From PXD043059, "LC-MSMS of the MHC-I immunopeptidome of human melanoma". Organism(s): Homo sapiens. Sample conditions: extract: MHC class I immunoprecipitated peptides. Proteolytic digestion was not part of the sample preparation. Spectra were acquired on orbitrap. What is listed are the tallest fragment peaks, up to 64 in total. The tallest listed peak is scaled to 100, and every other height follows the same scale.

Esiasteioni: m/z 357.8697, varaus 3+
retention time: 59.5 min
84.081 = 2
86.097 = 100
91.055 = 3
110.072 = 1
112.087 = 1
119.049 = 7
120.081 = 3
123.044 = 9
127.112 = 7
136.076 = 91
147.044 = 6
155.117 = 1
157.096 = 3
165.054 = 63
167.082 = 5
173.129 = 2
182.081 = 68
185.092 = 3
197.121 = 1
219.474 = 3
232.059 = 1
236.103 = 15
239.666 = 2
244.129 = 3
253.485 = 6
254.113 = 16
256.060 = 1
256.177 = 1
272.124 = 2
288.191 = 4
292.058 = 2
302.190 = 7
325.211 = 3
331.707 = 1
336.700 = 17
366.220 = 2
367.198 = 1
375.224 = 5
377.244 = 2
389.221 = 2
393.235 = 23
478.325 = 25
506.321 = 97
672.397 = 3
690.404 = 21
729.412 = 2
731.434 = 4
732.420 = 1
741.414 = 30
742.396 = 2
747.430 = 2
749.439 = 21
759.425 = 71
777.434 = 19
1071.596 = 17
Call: RVHLPSSIY 0.99
Molecular formula: C49H78N14O13
Backbone bonds with an ion: 7 of 8
Order not shown by the fragments: R1-V2
Marked peaks: 86.097 (immonium L/I); 110.072 (immonium H); 112.087 (immonium R-NH3); 120.081 (b2-NH3++); 136.076 (immonium Y); 157.096 (internal PS-CO); 167.082 (internal PS-H2O); 182.081 (y1); 185.092 (internal PS); 197.121 (b3++); 254.113 (internal PSS-H2O); 256.177 (b2); 272.124 (internal PSS); 302.190 (b5++); 336.700 (b6-H2O++); 375.224 (b3-H2O); 389.221 (b7++); 393.235 (b3); 478.325 (a4); 506.321 (b4); 672.397 (b6-H2O); 690.404 (b6); 749.439 (a7); 759.425 (b7-H2O); 777.434 (b7); 1071.596 (parent)